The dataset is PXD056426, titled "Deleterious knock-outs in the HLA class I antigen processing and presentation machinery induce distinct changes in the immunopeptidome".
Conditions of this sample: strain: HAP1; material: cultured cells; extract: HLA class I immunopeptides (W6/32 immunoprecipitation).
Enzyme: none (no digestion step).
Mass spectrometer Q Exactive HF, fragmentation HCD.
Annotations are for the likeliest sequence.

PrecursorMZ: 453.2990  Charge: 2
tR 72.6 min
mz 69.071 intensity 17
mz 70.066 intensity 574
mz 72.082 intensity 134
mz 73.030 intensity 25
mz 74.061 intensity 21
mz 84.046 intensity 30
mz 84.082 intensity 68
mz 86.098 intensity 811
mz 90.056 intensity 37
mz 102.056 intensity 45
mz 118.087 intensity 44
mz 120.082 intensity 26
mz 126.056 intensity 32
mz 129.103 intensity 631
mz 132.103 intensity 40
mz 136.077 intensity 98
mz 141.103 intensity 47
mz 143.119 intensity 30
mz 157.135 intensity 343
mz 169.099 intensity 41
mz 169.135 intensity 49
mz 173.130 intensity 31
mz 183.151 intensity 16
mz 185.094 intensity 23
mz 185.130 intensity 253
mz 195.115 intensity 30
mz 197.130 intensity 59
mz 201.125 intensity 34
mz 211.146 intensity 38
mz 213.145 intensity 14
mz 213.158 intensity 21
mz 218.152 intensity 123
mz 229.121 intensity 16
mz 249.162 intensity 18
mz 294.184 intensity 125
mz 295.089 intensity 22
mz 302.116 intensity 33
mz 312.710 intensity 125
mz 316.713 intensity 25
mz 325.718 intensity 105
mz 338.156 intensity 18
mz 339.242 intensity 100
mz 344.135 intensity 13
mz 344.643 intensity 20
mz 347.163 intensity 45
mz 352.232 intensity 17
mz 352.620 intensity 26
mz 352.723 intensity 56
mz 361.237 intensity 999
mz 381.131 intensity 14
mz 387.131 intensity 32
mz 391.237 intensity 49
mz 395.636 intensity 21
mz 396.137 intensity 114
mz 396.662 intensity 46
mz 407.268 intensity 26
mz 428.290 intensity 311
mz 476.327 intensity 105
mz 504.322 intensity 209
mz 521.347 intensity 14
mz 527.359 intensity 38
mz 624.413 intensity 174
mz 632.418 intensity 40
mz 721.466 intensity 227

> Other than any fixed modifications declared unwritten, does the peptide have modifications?
The answer is no.

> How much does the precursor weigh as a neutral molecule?
The value is 904.583 Da, the product of (m/z − 1.00728) and 2.

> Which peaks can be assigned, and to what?
- y1 +A, 90.056
- y2 +K, 218.152
- y4 +PL, 428.290
- y5 +V, 527.359
- y6 +P, 624.413
- y6++, 312.710
- y7 +P, 721.466
- y7++, 361.237
- b2 +IA, 185.130
- y2-NH3, 201.125
- y7-NH3++, 352.723
- a2, 157.135
- int AP-CO, 141.103
- int AP, 169.099
- int PV-CO, 169.135
- int PL-CO, 183.151
- int PP, 195.115
- int PV, 197.130
- int PL, 211.146
- int PPV, 294.184
- int PLK, 339.242
- int PPVP, 391.237
- int PVPL, 407.268
- int PPVPL, 504.322
- int PPVPLK, 632.418
- imm(P), 70.066
- imm(V), 72.082
- imm(K-NH3), 84.082
- imm(L/I), 86.098

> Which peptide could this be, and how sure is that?
IAPPVPLKA
ID confidence: 0.99
Alternative assignments: none